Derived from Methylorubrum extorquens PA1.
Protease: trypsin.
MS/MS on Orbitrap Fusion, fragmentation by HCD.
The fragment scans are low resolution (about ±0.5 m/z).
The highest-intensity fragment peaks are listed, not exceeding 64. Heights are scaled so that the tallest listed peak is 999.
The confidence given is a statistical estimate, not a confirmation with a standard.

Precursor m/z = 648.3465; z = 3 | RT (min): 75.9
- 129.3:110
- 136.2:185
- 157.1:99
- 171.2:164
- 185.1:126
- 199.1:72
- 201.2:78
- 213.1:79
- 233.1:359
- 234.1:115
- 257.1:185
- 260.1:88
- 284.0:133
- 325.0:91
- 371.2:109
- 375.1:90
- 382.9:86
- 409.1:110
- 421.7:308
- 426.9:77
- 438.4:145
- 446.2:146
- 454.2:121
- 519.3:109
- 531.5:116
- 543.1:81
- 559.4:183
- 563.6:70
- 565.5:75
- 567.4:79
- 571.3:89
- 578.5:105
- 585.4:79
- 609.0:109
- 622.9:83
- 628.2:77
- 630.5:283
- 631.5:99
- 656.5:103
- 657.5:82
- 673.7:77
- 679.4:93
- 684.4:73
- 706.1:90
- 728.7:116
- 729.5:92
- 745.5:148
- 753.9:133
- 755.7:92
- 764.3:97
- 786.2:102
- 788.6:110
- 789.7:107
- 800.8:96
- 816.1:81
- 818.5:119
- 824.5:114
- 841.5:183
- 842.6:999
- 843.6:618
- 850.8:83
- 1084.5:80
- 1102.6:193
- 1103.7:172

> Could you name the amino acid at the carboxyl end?
Arginine (R).

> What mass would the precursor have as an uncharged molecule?
Evaluating 3 × (m/z − 1.00728) gives 1942.018 Da.

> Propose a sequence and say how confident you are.
- IASALEAGQPYPDALASLR | 99%

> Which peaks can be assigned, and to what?
375.1 = y3 | 559.4 = y5 | 630.5 = y6 | 745.5 = y7 | 842.6 = y8 | 1102.6 = y10 | 185.1 = b2 | 585.4 = b6 | 656.5 = b7 | 841.5 = b9 | 824.5 = y8-18 | 438.4 = b5-18 | 567.4 = b6-18 | 157.1 = y1-18 or a2 | 421.7 = b9^2 or y8^2 | 136.2 = Imm-Y | 631.5 = y6 isotope | 843.6 = y8 isotope

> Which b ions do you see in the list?
b2, b6, b7 and b9.

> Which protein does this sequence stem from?
Translation initiation factor 2 (KEC54_03975, A0AAX3WIZ5), residues 598 to 616 (not unique: other genes encoding it, 1).

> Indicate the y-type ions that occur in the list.
y3, y5, y6, y7, y8 and y10.

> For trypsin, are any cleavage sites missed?
The peptide contains none.